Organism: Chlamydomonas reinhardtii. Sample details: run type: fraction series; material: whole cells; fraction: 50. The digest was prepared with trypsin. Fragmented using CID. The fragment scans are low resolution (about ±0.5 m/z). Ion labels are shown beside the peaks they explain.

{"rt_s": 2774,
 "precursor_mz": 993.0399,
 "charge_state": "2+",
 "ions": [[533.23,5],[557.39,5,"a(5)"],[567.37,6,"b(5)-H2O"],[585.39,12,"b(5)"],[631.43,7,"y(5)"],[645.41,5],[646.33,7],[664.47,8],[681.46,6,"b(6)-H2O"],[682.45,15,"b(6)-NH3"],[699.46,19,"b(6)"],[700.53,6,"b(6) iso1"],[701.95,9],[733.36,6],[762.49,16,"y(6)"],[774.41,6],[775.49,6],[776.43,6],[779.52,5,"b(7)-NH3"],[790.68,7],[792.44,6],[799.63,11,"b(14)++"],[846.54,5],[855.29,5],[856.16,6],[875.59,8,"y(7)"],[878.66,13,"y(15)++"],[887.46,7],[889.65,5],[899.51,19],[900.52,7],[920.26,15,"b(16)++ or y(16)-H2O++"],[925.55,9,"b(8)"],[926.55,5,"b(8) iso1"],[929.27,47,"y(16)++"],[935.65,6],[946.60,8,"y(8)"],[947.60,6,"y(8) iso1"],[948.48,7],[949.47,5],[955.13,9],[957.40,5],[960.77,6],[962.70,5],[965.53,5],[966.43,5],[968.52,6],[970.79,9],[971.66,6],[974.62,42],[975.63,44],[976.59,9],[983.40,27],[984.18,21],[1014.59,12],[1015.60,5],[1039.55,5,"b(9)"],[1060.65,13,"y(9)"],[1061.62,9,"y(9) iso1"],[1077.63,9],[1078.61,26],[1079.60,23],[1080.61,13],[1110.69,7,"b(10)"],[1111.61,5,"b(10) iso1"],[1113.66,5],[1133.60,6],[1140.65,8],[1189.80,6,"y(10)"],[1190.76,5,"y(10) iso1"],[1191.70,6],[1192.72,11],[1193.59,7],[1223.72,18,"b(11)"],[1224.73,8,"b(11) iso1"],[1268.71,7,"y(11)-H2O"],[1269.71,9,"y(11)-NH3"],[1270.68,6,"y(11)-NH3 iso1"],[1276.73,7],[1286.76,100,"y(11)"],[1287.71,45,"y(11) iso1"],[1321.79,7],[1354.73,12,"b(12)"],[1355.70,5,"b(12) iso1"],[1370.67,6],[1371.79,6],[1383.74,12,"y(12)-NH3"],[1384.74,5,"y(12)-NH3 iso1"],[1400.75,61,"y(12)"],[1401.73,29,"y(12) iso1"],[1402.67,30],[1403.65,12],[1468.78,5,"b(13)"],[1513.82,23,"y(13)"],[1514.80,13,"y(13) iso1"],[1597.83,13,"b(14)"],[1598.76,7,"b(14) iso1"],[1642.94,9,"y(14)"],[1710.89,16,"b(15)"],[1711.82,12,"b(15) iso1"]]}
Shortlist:
* KTLEINPENAIMNELKK (confidence 99%)
Mods: none
Elemental formula: C86H149N23O28S
Explained intensity: 56%
Backbone bonds with an ion: 15 of 16
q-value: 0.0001
Protein: Histidine kinase/HSP90-like ATPase domain-containing protein (CHLRE_09g386750v5, A8J1U1)
Organism: Chlamydomonas reinhardtii
Stretches of unproven order: none